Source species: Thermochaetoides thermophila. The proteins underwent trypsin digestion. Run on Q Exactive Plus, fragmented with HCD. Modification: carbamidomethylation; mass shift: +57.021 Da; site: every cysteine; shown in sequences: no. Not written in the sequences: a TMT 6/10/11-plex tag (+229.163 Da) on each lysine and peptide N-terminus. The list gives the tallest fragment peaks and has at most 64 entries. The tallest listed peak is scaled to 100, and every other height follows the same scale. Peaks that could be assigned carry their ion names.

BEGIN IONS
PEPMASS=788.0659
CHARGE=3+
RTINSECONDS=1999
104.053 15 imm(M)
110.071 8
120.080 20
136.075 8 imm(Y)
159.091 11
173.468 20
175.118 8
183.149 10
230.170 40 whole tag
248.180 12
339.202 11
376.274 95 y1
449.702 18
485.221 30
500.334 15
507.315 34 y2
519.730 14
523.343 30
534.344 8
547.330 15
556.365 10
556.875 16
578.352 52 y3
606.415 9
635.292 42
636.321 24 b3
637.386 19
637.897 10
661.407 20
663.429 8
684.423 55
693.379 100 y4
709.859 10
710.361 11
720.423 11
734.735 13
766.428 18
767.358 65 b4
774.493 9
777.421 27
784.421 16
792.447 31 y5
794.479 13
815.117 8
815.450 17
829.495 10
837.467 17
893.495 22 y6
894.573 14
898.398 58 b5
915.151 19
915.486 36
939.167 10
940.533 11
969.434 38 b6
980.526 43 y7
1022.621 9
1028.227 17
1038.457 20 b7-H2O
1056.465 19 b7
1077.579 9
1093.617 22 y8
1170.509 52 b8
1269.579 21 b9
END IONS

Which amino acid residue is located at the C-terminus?
Lysine [K].

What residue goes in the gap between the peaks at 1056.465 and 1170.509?
Here the gap is 114.044, a match for asparagine (N) with its residue mass of 114.043.

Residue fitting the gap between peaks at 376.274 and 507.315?
Delta = 131.041; match: methionine (M) (residue mass 131.040).

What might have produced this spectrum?
YQDMMASNVLSTVDAMK (very high)

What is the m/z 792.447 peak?
The ion y5 gives the peak at m/z 792.447; it corresponds to the last 5 residues (VDAMK), charge 1+.

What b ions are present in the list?
b3, b4, b5, b6, b7, b8 and b9.